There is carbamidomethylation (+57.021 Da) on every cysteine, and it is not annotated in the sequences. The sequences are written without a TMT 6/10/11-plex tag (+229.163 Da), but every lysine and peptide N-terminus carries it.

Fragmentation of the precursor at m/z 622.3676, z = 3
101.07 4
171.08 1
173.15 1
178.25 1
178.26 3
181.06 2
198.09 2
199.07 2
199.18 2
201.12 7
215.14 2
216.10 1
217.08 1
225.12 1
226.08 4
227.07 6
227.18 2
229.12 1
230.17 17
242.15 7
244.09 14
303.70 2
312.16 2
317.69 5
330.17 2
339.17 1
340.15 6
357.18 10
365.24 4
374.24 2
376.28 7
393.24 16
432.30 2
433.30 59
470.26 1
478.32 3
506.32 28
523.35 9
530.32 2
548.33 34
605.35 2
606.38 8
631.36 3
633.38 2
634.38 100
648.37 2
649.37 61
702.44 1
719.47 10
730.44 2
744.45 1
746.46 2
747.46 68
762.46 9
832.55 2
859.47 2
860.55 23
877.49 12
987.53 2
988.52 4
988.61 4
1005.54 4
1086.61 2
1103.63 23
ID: YLQILQDITDGK
P(correct): 99%
Lower-ranked matches: -
PTMs: only the fixed ones
Elemental formula: C79[13C]8H143N17[15N]2O25
Explained intensity: 91%
Backbone bonds with an ion: 11 of 11
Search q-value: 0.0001
Residues whose order the peaks leave open: none
What each peak is: b3 at 634.38; b4 at 747.46; y4 at 649.37; y2 at 433.30; y3 at 548.33; b2 at 506.32; b7 at 1103.63; b5 at 860.55; tag ion at 230.17; b1 at 393.24; int(QD) at 244.09; y6 at 877.49; a4 at 719.47; int(LQD) at 357.18; y5 at 762.46; a3 at 606.38; y1 at 376.28; int(DI-CO) at 201.12; int(LQ) at 242.15; Q immonium at 101.07; y7 at 1005.54; b6 at 988.61; y7-NH3 at 988.52; a1 at 365.24; y4-H2O at 631.36; a2 at 478.32; b4-NH3 at 730.44; y3-H2O at 530.32; b7-NH3 at 1086.61; a5 at 832.55; int(IL-CO) at 199.18; int(TD-H2O) at 199.07; int(IT) at 215.14; int(DIT) at 330.17; int(IL) at 227.18; y6-H2O at 859.47; y7-H2O at 987.53; int(DIT-H2O) at 312.16; int(QD-CO) at 216.10; int(DI) at 229.12; int(TD) at 217.08; y5-H2O at 744.45; int(ILQD) at 470.26

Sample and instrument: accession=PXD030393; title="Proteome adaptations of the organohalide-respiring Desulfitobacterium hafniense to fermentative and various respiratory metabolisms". Origin (species): Desulfitobacterium hafniense DCB-2. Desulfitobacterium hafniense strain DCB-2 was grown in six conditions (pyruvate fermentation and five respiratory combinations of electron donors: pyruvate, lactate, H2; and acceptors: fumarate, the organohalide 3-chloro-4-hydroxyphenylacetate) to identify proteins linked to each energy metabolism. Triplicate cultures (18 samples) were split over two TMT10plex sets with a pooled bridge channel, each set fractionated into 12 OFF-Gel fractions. Sample conditions: strain: DCB-2; material: cells; extract: OFF-Gel peptide fraction; fraction: 01. Proteolytic enzyme: trypsin. These are HCD spectra acquired on Orbitrap Fusion Lumos.